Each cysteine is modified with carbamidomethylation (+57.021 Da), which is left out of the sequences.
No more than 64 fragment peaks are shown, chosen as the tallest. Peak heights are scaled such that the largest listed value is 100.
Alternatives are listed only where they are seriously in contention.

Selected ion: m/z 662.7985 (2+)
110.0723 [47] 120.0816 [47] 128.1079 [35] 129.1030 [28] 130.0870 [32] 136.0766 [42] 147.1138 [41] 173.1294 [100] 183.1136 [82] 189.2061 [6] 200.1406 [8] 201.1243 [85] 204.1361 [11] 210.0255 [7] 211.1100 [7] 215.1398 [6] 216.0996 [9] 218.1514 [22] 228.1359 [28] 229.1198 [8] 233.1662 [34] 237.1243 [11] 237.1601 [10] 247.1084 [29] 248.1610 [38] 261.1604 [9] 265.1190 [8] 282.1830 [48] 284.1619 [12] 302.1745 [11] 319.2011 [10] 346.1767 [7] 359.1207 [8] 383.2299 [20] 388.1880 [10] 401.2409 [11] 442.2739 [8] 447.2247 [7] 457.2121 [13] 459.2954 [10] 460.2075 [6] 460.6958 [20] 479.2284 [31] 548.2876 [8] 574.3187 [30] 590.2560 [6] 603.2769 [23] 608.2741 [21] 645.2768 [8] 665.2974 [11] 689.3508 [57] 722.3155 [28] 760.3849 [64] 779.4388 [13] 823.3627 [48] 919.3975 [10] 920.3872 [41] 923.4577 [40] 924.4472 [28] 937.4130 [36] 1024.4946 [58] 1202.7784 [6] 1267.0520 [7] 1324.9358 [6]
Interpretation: [Gln->pyro-Glu]-QYLNTNECATK (0.99)
PTMs: cyclisation to pyroglutamate on the N-terminus
Mass error: +4.5 ppm
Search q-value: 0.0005
Stretches of unproven order: Q1-L3
Peak labels:
- y1-H2O, 129.1030
- y1-NH3, 130.0870
- immonium Y, 136.0766
- y1, 147.1138
- a2, 247.1084
- y2, 248.1610
- y3-NH3, 302.1745
- y3, 319.2011
- b3, 388.1880
- y8-H2O++, 460.2075
- y8-NH3++, 460.6958
- y4, 479.2284
- y5-H2O, 590.2560
- b5, 603.2769
- y5, 608.2741
- y6, 722.3155
- y7, 823.3627
- y8-H2O, 919.3975
- y8-NH3, 920.3872
- y8, 937.4130
Another precursor seems to contribute: VTVTYADDQLAK (2+, m/z 662.34): b2 201.1243, y2 218.1514, b4 401.2409, y4 459.2954, y5 574.3187, y6 689.3508, y7 760.3849, y9 1024.4946

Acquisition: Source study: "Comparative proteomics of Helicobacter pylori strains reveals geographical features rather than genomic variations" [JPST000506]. Sample conditions: organism: Helicobacter pylori. Enzyme: trypsin.